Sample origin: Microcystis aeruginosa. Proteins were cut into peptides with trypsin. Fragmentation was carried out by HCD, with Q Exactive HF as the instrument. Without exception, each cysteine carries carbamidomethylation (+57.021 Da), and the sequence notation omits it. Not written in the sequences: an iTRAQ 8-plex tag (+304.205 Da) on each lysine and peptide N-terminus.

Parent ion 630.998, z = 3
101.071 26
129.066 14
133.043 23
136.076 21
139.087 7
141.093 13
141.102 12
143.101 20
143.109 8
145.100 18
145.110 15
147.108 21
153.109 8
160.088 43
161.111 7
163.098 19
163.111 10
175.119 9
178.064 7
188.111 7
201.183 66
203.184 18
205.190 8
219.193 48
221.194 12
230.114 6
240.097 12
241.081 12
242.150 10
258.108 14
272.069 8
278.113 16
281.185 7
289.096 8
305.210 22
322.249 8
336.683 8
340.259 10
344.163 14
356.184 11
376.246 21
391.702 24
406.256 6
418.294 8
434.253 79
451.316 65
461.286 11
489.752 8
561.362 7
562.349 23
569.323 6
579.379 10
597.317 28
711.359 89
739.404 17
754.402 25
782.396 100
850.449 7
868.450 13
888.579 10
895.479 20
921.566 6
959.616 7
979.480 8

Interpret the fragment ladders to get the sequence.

Converting the precursor at m/z 630.998 (3+) to neutral mass gives 1889.972 Da.

Start at 19.018 (water plus a proton) and follow the y series from the C-terminus:
y1 451.316: +432.298 = K(+304.21)
y2 579.379: +128.063 = Q
y3 739.404: +160.025 = C(+57.02)
y4 868.450: +129.046 = E
From the final y ion to the whole peptide (MH+): 1022.53 = residues left unassigned

The b ladder begins at 1.007 (a proton) and is read from the N-terminus:
b1 434.253: +433.246 = E with the terminal +304.21
b2 597.317: +163.064 = Y
b3 711.359: +114.042 = N
b4 782.396: +71.037 = A
b5 895.479: +113.083 = L/I

Across the two ladders, b 895.479 to the complement of y 868.450: 128.06 = Q

The peptide comes out as EYNAIQECQK, calculated mass 1889.977 Da. The mass differences alone cannot distinguish L from I.

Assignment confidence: 0.99
Interpreted peaks: 101.071: imm. Q; 133.043: imm. C(cam); 136.076: imm. Y; 230.114: QE-CO internal; 240.097: QE-H2O internal; 242.150: IQ internal; 258.108: QE internal; 278.113: YN internal; 289.096: CQ internal; 305.210: cleaved tag; 406.256: a1; 434.253: b1; 451.316: y1; 489.752: y5-H2O 2+; 561.362: y2-H2O; 562.349: y2-NH3; 569.323: a2; 579.379: y2; 597.317: b2; 711.359: b3; 739.404: y3; 754.402: a4; 782.396: b4; 868.450: y4; 895.479: b5; 979.480: y5-NH3